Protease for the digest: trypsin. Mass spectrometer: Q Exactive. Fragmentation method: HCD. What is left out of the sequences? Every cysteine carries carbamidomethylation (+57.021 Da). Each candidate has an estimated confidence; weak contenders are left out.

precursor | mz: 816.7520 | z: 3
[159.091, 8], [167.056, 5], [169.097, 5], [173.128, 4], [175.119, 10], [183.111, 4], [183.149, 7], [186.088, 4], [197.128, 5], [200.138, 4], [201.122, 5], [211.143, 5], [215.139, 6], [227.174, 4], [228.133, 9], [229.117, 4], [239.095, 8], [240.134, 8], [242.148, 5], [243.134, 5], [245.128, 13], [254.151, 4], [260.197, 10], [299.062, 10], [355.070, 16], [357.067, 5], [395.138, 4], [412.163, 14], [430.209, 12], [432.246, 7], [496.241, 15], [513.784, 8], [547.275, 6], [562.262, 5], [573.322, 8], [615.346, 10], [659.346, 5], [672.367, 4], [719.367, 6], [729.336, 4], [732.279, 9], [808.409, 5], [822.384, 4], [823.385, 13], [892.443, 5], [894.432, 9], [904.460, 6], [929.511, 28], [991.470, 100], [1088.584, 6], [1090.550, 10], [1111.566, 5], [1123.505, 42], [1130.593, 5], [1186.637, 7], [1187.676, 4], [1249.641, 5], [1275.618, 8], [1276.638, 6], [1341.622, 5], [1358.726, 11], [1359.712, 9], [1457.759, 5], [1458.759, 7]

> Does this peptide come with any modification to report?
The answer is no.

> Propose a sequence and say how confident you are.
1. KEPFISLNPFGQVPAFEDGDLK (prob. 0.99)

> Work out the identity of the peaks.
m/z 991.47: y9
m/z 929.51: b8
m/z 496.24: y9++
m/z 823.39: y7
m/z 245.13: internal PF
m/z 430.21: internal PFGQ
m/z 1358.73: b12
m/z 1090.55: y10
m/z 615.35: b5
m/z 260.20: y2
m/z 228.13: internal LN
m/z 894.43: y8
m/z 513.78: b9++
m/z 1275.62: y12
m/z 240.13: b2-H2O
m/z 432.25: y4
m/z 1458.76: b13 isotope
m/z 547.28: y5
m/z 201.12: internal IS
m/z 1457.76: b13
m/z 197.13: internal VP
m/z 169.10: b3-H2O++
m/z 200.14: internal LN-CO
m/z 229.12: internal DL
m/z 186.09: internal GQ
m/z 183.11: internal IS-H2O
m/z 173.13: internal IS-CO

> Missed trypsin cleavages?
The missed-cleavage count is 1, with no cut after K1.

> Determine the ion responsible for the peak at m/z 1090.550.
m/z 1090.550 is labelled y10, which refers to the last 10 residues (VPAFEDGDLK), charge 1+.